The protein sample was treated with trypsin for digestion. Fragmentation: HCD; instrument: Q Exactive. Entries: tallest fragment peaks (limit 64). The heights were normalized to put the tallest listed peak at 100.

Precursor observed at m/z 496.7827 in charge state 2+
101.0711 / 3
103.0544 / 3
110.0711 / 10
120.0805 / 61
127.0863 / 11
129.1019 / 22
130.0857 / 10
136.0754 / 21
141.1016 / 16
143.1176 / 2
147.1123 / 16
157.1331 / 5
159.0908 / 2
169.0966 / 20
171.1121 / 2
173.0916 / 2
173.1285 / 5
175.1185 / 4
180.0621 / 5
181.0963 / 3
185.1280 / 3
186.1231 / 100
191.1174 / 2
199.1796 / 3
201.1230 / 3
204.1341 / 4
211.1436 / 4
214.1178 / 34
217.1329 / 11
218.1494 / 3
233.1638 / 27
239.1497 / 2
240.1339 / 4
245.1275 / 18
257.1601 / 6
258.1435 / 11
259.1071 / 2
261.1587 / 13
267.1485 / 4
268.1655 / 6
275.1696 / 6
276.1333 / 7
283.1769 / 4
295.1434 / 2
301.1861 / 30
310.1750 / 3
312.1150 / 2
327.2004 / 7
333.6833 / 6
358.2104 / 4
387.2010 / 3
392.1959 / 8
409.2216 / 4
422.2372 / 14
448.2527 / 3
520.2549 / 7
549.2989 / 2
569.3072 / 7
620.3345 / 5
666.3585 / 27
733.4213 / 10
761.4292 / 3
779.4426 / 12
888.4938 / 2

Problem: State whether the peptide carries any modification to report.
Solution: No, there is none to report.

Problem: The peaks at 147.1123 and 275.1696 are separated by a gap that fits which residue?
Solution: Delta = 128.0573; match: glutamine (Q) (residue mass 128.0586).

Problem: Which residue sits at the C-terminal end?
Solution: K (lysine).

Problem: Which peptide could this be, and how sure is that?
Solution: NVLPFFQK, high, 99%

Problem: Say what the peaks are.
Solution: 186.1231: a2, 120.0805: F immonium, 214.1178: b2, 666.3585: y5, 129.1019: y1-H2O, 245.1275: int PF, 147.1123: y1, 422.2372: y3, 779.4426: y6, 217.1329: int PF-CO, 258.1435: y2-NH3, 130.0857: y1-NH3, 392.1959: int PFF, 520.2549: int PFFQ, 327.2004: b3, 276.1333: int FQ, 569.3072: y4, 275.1696: y2, 257.1601: y2-H2O, 333.6833: y5++, 267.1485: int FF-CO, 358.2104: int LPF, 211.1436: int LP, 101.0711: Q immonium, 310.1750: b3-NH3, 295.1434: int FF